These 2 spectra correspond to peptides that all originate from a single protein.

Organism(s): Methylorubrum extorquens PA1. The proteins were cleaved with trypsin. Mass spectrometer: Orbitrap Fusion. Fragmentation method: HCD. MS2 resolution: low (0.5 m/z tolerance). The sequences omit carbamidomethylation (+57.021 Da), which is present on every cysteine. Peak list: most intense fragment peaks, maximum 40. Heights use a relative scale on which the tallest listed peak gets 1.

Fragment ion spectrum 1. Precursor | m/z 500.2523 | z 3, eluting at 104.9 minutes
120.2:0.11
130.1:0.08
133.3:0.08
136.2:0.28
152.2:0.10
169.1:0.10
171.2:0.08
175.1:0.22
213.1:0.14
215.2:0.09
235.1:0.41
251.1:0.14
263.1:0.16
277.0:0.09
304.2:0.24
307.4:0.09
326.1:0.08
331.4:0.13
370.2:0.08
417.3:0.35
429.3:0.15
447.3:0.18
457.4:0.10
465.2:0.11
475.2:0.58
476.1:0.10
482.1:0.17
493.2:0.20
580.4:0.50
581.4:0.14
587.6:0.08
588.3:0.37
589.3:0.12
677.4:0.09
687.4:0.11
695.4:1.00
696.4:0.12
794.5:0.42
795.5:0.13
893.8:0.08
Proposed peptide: DFETIVVDYIER
Match confidence: very strong, 99%
Ions assigned:
120.2 immonium F
136.2 immonium Y
175.1 y1
235.1 a2
263.1 b2
304.2 y2
417.3 y3
447.3 y7²⁺
465.2 a4
475.2 b4-H2O
476.1 b4-H2O 13C
493.2 b4
580.4 y4
581.4 y4 13C
588.3 b5-H2O
589.3 b5-H2O 13C
677.4 y5-H2O or a6
695.4 y5
696.4 y5 13C
794.5 y6
795.5 y6 13C

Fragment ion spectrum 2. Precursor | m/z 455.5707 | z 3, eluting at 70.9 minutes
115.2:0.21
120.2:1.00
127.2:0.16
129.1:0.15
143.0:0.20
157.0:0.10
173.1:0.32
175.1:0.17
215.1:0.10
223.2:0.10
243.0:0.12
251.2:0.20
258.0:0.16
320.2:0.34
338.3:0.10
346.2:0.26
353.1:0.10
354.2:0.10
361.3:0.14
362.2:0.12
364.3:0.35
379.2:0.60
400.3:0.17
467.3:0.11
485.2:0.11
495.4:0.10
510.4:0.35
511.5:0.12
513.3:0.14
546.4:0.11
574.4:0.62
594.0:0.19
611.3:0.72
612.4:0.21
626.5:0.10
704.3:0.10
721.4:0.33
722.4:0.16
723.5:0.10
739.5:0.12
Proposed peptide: AAQELLQTMGFR
Match confidence: very strong, 99%
Ions assigned:
115.2 a2
120.2 immonium F
143.0 b2
175.1 y1
361.3 y3-H2O or y6-H2O²⁺
379.2 y3
400.3 b4
495.4 b5-H2O
510.4 y4
511.5 y4 13C
513.3 b5
611.3 y5
612.4 y5 13C
626.5 b6
739.5 y6

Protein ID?
4-hydroxy-3-methylbut-2-en-1-yl diphosphate synthase (flavodoxin) (ispG, A0A2N9AUL0).

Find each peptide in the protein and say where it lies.
AAQELLQTMGFR (308-319), DFETIVVDYIER (420-431).

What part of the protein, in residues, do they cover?
In residues: 24 of 442, or 5%.